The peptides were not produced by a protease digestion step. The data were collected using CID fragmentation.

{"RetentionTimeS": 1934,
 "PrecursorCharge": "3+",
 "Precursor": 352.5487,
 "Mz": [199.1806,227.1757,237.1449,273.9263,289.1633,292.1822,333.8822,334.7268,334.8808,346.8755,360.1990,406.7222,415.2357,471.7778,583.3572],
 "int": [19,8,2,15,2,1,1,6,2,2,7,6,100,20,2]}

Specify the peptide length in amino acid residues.
Number of residues: 9.

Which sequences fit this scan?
{"LINNKIANR": "99%"}

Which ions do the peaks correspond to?
289.1633: y2; 360.1990: y3; 237.1449: y4^2; 415.2357: y7^2; 471.7778: y8^2; 227.1757: b2; 583.3572: b5; 292.1822: b5^2; 406.7222: y7-NH3^2; 199.1806: a2; 346.8755: prec-NH3^3